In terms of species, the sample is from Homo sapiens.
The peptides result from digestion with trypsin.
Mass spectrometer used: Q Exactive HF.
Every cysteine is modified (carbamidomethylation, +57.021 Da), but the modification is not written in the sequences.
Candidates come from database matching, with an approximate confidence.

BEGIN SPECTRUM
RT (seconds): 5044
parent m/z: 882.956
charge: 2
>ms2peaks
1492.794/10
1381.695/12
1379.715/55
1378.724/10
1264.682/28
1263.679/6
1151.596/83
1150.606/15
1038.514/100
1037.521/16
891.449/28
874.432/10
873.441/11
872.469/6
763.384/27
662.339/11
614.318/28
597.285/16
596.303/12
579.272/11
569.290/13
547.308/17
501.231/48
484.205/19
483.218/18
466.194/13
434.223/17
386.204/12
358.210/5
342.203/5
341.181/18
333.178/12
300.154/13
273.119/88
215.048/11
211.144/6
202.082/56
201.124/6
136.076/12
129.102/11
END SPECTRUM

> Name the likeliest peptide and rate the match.
1. SNALDIIFQTDLTGQ[+0.9840]K 95%

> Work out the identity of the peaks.
y3 +GQ[+0.9840]K 333.178
y4 +T 434.223
y5 +L 547.308
y6 +D 662.339
y7 +T 763.384
y8 +Q 891.449
y9 +F 1038.514
y10 +I 1151.596
y11 +I 1264.682
y12 +D 1379.715
y13 +L 1492.794
b2 +SN 202.082
b3 +A 273.119
b4 +L 386.204
b5 +D 501.231
b6 +I 614.318
y1-H2O 129.102
y8-H2O 873.441
b5-H2O 483.218
b5-NH3 484.205
b6-H2O 596.303
b6-NH3 597.285
a4 358.210
ALD internal 300.154
LDI internal 342.203